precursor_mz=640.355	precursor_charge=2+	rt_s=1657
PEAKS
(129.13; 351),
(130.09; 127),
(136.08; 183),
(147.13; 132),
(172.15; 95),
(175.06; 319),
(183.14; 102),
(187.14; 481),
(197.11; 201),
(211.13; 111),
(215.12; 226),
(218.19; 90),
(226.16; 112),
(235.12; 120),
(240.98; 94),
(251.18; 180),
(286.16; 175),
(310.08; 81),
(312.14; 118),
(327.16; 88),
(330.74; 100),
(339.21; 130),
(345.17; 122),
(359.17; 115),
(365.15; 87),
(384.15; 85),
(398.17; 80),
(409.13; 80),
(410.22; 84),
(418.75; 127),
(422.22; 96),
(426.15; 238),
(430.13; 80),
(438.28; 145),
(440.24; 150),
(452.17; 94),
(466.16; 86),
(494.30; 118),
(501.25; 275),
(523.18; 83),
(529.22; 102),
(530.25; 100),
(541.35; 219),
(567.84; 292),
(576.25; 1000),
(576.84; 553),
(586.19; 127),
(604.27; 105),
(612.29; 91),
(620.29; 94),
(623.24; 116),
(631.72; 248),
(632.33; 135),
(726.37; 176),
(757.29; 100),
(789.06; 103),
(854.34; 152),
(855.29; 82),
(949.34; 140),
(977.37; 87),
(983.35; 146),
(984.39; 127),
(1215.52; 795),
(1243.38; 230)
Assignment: (-17.03)-QTGRPHGFLRK, near certain
Mods: cyclisation to pyroglutamate on the N-terminus; Calculated mass: 1278.6945 Da; Intensity explained: 14%; Bonds covered: 5 of 10; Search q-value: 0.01; Measured neutral mass: 1278.695 Da
Assigned peaks:
129.13  y1-18
147.13  y1
286.16  y2-17
409.13  b4-17
426.15  b4
523.18  b5
620.29  y5
757.29  y6
854.34  y7
855.29  y7+i
977.37  b9

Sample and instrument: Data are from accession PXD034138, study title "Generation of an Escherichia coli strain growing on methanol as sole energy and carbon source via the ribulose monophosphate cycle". The sample material stems from Escherichia coli. Enzymatic digestion was performed using trypsin. Analysis was carried out on Orbitrap Fusion Lumos. Low-resolution MS/MS; allow 0.5 m/z on fragment masses.